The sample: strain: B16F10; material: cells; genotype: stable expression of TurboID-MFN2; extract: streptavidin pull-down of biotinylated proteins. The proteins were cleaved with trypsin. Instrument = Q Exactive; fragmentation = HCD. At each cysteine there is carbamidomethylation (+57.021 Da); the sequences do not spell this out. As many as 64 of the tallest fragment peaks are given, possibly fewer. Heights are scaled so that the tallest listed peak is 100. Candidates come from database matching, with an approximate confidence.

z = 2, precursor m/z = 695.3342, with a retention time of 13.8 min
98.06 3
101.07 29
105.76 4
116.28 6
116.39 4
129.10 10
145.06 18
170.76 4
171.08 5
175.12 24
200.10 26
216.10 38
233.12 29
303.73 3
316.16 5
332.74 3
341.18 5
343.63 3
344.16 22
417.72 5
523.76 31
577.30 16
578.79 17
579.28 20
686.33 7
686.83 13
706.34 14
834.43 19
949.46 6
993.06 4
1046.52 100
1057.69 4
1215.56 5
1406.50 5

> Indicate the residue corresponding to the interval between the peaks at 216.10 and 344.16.
The spacing of 128.06 matches glutamine (Q), whose residue mass is 128.06.

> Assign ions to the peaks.
y1 +R = 175.12, y5 = 577.30, y6 +E = 706.34, y7 +K = 834.43, y7^2+ = 417.72, y8 +D = 949.46, y9 +P = 1046.52, y9^2+ = 523.76, b2 +SG = 145.06, b3 +A = 216.10, b4 +Q = 344.16, b12 = 1215.56, y10-18^2+ = 578.79, y10-17^2+ = 579.28, a4 = 316.16, p-18^2+ = 686.33, p-17^2+ = 686.83, internal AQ = 200.10, internal PDK = 341.18, imm(Q) = 101.07

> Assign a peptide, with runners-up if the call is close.
SGAQPDKESTVDR (secure)

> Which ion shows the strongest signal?
Ion: y9. m/z: 1046.52. Corresponds to the last 9 residues (PDKESTVDR), charge 1+.

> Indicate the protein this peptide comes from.
E3 ubiquitin-protein ligase RBBP6 (Rbbp6, P97868), residues 1422 to 1434.

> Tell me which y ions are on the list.
y1, y5, y6, y7, y8 and y9.